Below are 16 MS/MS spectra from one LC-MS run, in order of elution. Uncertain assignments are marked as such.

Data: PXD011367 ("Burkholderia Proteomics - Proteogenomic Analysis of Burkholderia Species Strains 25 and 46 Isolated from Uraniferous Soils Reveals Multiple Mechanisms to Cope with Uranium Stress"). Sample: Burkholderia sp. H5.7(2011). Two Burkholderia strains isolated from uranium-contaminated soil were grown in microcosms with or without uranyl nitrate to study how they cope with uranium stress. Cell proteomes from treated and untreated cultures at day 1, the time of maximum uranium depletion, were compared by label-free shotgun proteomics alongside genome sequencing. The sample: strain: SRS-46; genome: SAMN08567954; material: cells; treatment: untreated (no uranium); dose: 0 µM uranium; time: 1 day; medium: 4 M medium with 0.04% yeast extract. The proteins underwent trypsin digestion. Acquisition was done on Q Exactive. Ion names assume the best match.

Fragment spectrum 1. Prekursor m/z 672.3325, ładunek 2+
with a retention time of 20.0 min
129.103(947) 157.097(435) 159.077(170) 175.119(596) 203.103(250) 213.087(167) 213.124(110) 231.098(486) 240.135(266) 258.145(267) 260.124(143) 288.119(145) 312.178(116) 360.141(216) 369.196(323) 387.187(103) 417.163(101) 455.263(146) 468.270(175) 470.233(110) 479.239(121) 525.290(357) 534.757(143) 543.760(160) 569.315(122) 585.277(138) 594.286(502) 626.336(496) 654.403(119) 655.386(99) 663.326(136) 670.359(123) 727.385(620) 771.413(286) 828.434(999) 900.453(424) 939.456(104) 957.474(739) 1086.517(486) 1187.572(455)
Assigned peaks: a2 at 129.10; b2 at 157.10; internal-TG at 159.08; y1 at 175.12; internal-TT at 203.10; internal-TE-H2O at 213.09; internal-TE at 231.10; b3-H2O at 240.14; b3 at 258.15; internal-TTG at 260.12; internal-TEE at 360.14; y2 at 369.20; b4 at 387.19; y3 at 468.27; y8-H2O^2 at 470.23; y8^2 at 479.24; y4 at 525.29; y9-H2O^2 at 534.76; y9^2 at 543.76; b11^2 at 585.28; y10^2 at 594.29; y5 at 626.34; precursor-H2O^2 at 663.33; y6 at 727.39; y7 at 828.43; y8-H2O at 939.46; y8 at 957.47; y9 at 1086.52; y10 at 1187.57
Peptide: GVTEETTTGVH(+57.02)R
Match confidence: 70%

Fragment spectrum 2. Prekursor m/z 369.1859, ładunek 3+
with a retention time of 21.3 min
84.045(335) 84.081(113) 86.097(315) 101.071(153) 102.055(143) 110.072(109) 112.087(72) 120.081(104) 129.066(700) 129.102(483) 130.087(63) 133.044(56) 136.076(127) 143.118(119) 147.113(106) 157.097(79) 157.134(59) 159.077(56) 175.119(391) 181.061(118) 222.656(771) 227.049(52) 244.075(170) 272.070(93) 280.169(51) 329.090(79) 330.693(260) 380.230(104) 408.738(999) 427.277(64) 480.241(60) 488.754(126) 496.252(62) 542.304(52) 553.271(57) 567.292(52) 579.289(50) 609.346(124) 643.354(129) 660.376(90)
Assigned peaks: immonium E-H2O at 84.05; a1 at 102.06; immonium R-NH3 at 112.09; internal-GV-CO at 129.10; immonium C(cam) at 133.04; internal-GV at 157.10; y1 at 175.12; y3^2 at 222.66; b2-H2O at 272.07; y4^2 at 280.17; b3-H2O at 329.09; y5^2 at 330.69; y6^2 at 380.23; y7^2 at 408.74; y3-NH3 at 427.28; y8-NH3^2 at 480.24; y8^2 at 488.75; y4-NH3 at 542.30; precursor^2 at 553.27; y5-NH3 at 643.35; y5 at 660.38
Peptide: EC(+57.02)GVTDVR(+14.02)R
Match confidence: 85%

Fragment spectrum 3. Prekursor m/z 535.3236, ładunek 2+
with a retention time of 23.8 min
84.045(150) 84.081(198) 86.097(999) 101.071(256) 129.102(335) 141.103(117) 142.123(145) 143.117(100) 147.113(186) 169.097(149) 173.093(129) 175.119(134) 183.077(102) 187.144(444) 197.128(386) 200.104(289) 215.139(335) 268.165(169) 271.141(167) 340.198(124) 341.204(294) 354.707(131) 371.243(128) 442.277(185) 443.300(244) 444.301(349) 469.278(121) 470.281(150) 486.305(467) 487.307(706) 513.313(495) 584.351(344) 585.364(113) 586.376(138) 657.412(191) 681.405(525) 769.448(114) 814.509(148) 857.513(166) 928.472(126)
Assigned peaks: immonium Q-NH3 at 84.05; immonium K-NH3 at 84.08; immonium L/I at 86.10; immonium Q at 101.07; y1-H2O at 129.10; internal-PA-CO at 141.10; y1 at 147.11; internal-PA at 169.10; internal-TA at 173.09; a2 at 187.14; b2-H2O at 197.13; internal-AQ at 200.10; b2 at 215.14; b3-H2O at 268.17; internal-AQA at 271.14; internal-PAK(+43.01) at 340.20; y3-H2O at 371.24; y4-NH3 at 469.28; y4 at 486.31; b6 at 584.35; y5 at 585.36; b7 at 681.41
Peptide: ITAQAVPAK(+43.01)K
Match confidence: 90%

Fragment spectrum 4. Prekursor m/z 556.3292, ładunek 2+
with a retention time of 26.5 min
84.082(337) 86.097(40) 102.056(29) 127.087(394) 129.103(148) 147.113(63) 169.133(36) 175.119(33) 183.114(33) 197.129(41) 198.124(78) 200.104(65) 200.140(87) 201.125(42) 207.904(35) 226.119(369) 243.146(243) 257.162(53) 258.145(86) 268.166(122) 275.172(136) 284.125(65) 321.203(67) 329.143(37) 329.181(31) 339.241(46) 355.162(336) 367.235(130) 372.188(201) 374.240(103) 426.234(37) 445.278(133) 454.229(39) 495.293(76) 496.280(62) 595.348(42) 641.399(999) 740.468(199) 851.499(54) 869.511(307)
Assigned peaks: immonium K-NH3 at 84.08; immonium E at 102.06; y1-H2O at 129.10; y1 at 147.11; internal-VP-CO at 169.13; internal-VP at 197.13; b2-NH3 at 226.12; b2 at 243.15; y2-H2O at 257.16; y2-NH3 at 258.15; internal-PVA at 268.17; y2 at 275.17; y6^2 at 321.20; b3-NH3 at 355.16; internal-VPVA at 367.24; b3 at 372.19; y3 at 374.24; y4 at 445.28; b4-NH3 at 454.23; internal-PVAVQ at 495.29; y6 at 641.40; y7 at 740.47; y8-H2O at 851.50; y8 at 869.51
Peptide: AK(+43.01)EVPVAVQK
Match confidence: 85%

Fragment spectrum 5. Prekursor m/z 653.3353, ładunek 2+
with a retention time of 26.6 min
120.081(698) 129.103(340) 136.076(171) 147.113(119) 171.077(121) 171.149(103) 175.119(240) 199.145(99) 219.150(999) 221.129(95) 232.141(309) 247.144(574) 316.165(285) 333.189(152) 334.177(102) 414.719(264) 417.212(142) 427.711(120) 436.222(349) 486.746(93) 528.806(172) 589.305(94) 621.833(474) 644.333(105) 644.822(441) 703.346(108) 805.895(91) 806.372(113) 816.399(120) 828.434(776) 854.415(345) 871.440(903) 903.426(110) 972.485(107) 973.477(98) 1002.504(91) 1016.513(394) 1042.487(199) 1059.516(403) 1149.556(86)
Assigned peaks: immonium F at 120.08; y1 at 175.12; a2 at 219.15; y2 at 232.14; b2 at 247.14; b3-H2O at 316.17; b3 at 334.18; b4-H2O at 417.21; y8-NH3^2 at 427.71; y8^2 at 436.22; y9^2 at 486.75; y5 at 589.31; precursor-H2O^2 at 644.33; precursor-NH3^2 at 644.82; y6 at 703.35; y8-NH3 at 854.42; y8 at 871.44; y9 at 972.49; y10-NH3 at 1042.49; y10 at 1059.52
Peptide: VFSTPANAK(+43.01)DGR
Match confidence: 85%

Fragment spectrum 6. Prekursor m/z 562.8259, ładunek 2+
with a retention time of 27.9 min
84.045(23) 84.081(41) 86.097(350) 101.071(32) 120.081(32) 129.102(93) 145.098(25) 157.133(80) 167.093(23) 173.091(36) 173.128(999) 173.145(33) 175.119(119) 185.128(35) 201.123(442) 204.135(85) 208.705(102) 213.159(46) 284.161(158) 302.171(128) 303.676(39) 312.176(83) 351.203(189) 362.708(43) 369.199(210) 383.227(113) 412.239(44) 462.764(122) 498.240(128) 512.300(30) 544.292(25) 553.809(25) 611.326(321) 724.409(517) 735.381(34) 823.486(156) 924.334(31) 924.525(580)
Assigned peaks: immonium E-H2O at 84.05; immonium L/I at 86.10; a2 at 173.13; y1 at 175.12; b2 at 201.12; internal-VL at 213.16; b3-H2O at 284.16; b3 at 302.17; y5^2 at 362.71; y2 at 369.20; b4-H2O at 383.23; y6^2 at 412.24; y7^2 at 462.76; y3 at 498.24; y8^2 at 512.30; y4 at 611.33; y5 at 724.41; y7 at 924.53
Peptide: TVTVLIEH(+57.02)R
Match confidence: 60%
Other candidates: TVTVLIE(+57.02)HR, 15%
These differ only in where the modification sits.

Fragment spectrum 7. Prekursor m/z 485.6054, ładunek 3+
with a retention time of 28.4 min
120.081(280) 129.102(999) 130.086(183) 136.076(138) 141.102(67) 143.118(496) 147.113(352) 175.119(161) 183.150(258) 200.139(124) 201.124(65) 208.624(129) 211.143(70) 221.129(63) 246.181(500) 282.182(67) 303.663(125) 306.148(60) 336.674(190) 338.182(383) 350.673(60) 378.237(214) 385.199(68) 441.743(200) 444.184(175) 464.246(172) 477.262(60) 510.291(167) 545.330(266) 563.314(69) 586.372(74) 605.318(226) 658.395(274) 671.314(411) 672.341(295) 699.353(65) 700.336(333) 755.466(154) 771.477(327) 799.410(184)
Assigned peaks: y1-H2O at 129.10; y1-NH3 at 130.09; y1 at 147.11; y2 at 246.18; internal-API at 282.18; b5-H2O^2 at 306.15; b6^2 at 350.67; y7^2 at 378.24; b3 at 444.18; internal-PIALD at 510.29; y5 at 545.33; b11^2 at 605.32; a6 at 672.34; b6 at 700.34; y7 at 755.47
Peptide: RD(+57.02)DKGAPIALDVK
Match confidence: 20%
Other candidates: RDD(+57.02)KGAPIALDVK, 15%
These differ only in where the modification sits.

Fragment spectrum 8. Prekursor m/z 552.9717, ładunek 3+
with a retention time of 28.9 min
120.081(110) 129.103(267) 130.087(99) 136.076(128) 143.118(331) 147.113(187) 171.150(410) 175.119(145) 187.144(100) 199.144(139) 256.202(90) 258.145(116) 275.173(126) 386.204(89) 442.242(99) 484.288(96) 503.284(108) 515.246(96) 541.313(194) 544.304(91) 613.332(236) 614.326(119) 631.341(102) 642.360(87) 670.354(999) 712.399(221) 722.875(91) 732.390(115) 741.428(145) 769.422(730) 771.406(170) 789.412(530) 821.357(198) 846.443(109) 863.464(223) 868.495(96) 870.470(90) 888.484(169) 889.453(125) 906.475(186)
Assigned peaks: y1-H2O at 129.10; y1-NH3 at 130.09; y1 at 147.11; internal-VV-CO at 171.15; internal-VV at 199.14; y2-NH3 at 258.15; y2 at 275.17; y7-H2O^2 at 386.20; b3 at 442.24; y4 at 503.28; b4 at 541.31; y5-H2O at 613.33; y5 at 631.34; a5 at 642.36; b5 at 670.35; y6 at 732.39; a6 at 741.43; b6 at 769.42; y7-H2O at 771.41; y7 at 789.41; b7 at 868.50; y8-H2O at 870.47; y8 at 888.48
Peptide: (+57.02)-RVEVEVVGTQEVQK
Match confidence: 40%
Other candidates: RVE(+57.02)VEVVGTQEVQK, 30%
These differ only in where the modification sits.

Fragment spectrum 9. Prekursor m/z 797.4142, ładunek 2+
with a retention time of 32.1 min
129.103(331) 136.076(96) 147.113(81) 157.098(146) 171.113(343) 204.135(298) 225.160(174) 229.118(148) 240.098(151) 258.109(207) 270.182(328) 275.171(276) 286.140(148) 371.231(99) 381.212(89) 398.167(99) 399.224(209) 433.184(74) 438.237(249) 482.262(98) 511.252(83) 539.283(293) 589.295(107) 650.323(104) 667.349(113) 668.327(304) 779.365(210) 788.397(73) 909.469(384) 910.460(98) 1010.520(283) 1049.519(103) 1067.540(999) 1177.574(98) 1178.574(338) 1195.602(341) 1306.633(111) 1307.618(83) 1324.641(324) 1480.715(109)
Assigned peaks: none
Peptide: not identified

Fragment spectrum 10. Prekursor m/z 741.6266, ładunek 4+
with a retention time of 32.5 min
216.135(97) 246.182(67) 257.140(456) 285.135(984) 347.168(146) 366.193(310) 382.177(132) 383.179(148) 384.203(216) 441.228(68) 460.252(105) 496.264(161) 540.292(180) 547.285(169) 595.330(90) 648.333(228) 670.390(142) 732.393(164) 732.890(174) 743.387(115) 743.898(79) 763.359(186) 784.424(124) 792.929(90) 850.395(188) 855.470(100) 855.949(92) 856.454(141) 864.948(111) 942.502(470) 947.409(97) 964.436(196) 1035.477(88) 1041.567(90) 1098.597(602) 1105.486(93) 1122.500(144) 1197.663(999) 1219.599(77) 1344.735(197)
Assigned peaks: y3 at 347.17; y7^2 at 382.18; y4 at 460.25; y5 at 547.29; y6 at 648.33; b13^2 at 743.39; y7 at 763.36; b14-NH3^2 at 784.42; b14^2 at 792.93; y8 at 850.40; b16-H2O^2 at 855.95; b16-NH3^2 at 856.45; b16^2 at 864.95; y9-NH3 at 947.41; y9 at 964.44; y10 at 1035.48; y11-NH3 at 1105.49; y11 at 1122.50
Peptide: ISKPC(+57.02)TTNKE(+14.02)IAQVGSISANSDTSIGDR
Match confidence: 20%
Other candidates: ISKPC(+57.02)TTNK(+14.02)EIAQVGSISANSDTSIGDR, 10%; ISK(+14.02)PC(+57.02)TTNKEIAQVGSISANSDTSIGDR, 10%
These differ only in where the modification sits.

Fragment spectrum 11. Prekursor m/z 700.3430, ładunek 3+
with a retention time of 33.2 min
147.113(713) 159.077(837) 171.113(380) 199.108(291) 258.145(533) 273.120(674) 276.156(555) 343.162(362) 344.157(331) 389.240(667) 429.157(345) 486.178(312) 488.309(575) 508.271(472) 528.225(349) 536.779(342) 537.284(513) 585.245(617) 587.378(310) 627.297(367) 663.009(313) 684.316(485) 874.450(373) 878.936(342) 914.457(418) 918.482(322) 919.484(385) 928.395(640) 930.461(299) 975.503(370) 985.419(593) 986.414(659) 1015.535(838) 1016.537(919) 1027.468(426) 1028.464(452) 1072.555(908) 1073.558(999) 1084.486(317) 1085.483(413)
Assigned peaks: y1 at 147.11; b2 at 159.08; internal-PT-CO at 171.11; internal-PT at 199.11; y2-H2O at 258.15; b3 at 273.12; y2 at 276.16; internal-QDV at 343.16; b4 at 344.16; y3 at 389.24; y4 at 488.31; internal-FHQD at 528.23; y9^2 at 536.78; y5 at 587.38; y7 at 874.45; b9 at 928.40; y8 at 975.50; b10 at 1027.47; b10 M+1 at 1028.46; y9 at 1072.56; y9 M+1 at 1073.56
Peptide: TGNAGFHQDVPTD(+57.02)DVVIEK
Match confidence: 25%
Other candidates: TGNAGFHQDVPTDD(+57.02)VVIEK, 25%; TGNAGFH(+57.02)QDVPTDDVVIEK, 10%; TGNAGFHQD(+57.02)VPTDDVVIEK, 5%
These differ only in where the modification sits.

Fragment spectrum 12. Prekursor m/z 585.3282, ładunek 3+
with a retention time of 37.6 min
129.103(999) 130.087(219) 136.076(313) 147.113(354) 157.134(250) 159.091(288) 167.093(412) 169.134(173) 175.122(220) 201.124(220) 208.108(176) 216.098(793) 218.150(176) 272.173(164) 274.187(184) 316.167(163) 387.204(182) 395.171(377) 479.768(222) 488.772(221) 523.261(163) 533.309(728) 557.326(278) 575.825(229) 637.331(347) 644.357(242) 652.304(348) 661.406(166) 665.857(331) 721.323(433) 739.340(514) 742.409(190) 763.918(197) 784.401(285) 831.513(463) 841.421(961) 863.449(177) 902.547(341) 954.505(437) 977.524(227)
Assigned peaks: y1-H2O at 129.10; y1-NH3 at 130.09; y1 at 147.11; a1 at 167.09; y2-NH3 at 201.12; y2 at 218.15; internal-PAF at 316.17; internal-PAFA at 387.20; b5 at 523.26; y5 at 533.31; b6 at 652.30; y6 at 661.41; b7-H2O at 721.32; b7 at 739.34; y8 at 831.51; y9 at 902.55
Peptide: (+57.02)-HGVTAESLAGLKPAFAK
Match confidence: 45%
Other candidates: H(+57.02)GVTAESLAGLKPAFAK, 25%
These differ only in where the modification sits.

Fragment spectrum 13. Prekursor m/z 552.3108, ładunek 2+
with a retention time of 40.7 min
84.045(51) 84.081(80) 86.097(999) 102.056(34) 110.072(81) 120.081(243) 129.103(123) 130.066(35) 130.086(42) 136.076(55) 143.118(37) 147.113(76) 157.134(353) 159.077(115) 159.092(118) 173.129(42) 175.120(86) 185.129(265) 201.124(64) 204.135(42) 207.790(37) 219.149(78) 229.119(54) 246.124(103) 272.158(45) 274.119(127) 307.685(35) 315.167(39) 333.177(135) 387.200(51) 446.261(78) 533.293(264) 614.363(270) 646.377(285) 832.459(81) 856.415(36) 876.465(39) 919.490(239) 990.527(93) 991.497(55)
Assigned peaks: immonium K-NH3 at 84.08; immonium L/I at 86.10; y1-H2O at 129.10; y1-NH3 at 130.09; y1 at 147.11; a2 at 157.13; internal-AS at 159.08; immonium W at 159.09; internal-LS-CO at 173.13; b2 at 185.13; internal-LS at 201.12; internal-SW-CO at 246.12; b3 at 272.16; internal-SW at 274.12; y2-H2O at 315.17; y2 at 333.18; y3 at 446.26; y4 at 533.29; y5 at 646.38; y6 at 832.46; y7 at 919.49; y8 at 990.53
Peptide: LASWLSLE(+57.02)K
Match confidence: 75%

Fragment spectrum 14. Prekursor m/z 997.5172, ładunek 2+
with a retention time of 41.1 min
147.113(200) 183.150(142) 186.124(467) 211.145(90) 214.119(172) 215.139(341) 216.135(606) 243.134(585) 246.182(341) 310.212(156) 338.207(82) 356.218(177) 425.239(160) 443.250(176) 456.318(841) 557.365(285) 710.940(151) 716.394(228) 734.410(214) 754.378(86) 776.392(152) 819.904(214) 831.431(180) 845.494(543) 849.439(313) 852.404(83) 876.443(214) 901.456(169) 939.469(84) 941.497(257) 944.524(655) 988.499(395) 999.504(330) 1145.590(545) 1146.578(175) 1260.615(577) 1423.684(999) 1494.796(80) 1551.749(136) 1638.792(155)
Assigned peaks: y1 at 147.11; internal-PI-CO at 183.15; internal-PI at 211.15; a2 at 215.14; internal-SK at 216.14; b2 at 243.13; y2 at 246.18; internal-PIV at 310.21; b3-H2O at 338.21; b3 at 356.22; b4-H2O at 425.24; b4 at 443.25; y4 at 456.32; y5 at 557.37; b6-H2O at 716.39; b6 at 734.41; y13^2 at 776.39; y14^2 at 819.90; b7-H2O at 831.43; b7 at 849.44; y15^2 at 876.44; y8 at 901.46; precursor-H2O^2 at 988.50; y10 at 1145.59; y11 at 1260.62; y12 at 1423.68; y13 at 1551.75; y14 at 1638.79
Peptide: ELLSKYDFPGDD(+57.02)TPIVK
Match confidence: 30%
Other candidates: ELLSKYDFPGD(+57.02)DTPIVK, 30%
These differ only in where the modification sits.

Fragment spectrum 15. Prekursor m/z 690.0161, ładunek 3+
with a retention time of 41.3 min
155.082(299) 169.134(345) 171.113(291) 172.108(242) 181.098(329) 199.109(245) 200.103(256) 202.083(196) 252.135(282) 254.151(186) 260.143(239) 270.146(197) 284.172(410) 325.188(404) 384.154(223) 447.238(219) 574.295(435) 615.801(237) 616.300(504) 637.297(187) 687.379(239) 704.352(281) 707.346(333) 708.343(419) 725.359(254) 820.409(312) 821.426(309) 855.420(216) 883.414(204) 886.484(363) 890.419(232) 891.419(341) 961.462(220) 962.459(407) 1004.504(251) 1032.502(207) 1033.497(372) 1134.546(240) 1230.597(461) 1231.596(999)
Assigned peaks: a2 at 172.11; b2 at 200.10; internal-PTA-H2O at 252.14; internal-PVG at 254.15; internal-PTA at 270.15; y2 at 284.17; y3 at 447.24; y11^2 at 615.80; y11^2 M+1 at 616.30; y5 at 704.35; b8-NH3 at 707.35; y7 at 890.42; y7 M+1 at 891.42; y8 at 961.46; y8 M+1 at 962.46; y9 at 1032.50; y9 M+1 at 1033.50; y11 at 1230.60; y11 M+1 at 1231.60
Peptide: QAGN(+0.98)PVGVLPTAAADAWYHK as its M+1 isotope
Match confidence: 85%

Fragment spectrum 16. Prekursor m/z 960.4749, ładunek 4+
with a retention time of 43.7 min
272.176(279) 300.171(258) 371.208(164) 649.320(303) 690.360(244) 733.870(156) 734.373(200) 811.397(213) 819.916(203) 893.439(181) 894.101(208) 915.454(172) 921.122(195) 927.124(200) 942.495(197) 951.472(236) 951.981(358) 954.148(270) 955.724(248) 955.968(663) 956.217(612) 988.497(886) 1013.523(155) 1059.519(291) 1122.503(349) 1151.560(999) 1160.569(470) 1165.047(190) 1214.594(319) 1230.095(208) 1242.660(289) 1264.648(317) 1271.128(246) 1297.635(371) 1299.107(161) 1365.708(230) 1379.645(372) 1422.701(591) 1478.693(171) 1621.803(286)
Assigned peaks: y12^2 at 649.32; b13^2 at 690.36; b14^2 at 733.87; b14^2 M+1 at 734.37; b8-H2O at 811.40; b16^2 at 819.92; b24^3 at 893.44; b25^3 at 927.12; b9 at 942.50; precursor-H2O^4 at 955.72; precursor-NH3^4 at 955.97; precursor-NH3^4 M+1 at 956.22; b10 at 1013.52; y10 at 1059.52; y11 at 1160.57; b21^2 at 1165.05; b22^2 at 1214.59; y22^2 at 1230.10; b12 at 1242.66; b23^2 at 1271.13; y12 at 1297.64; b16-NH3 at 1621.80
Peptide: RSPTSVNSLATQHSTAWFENNVIHTVPANYPGEGR as its M+1 isotope
Match confidence: 90%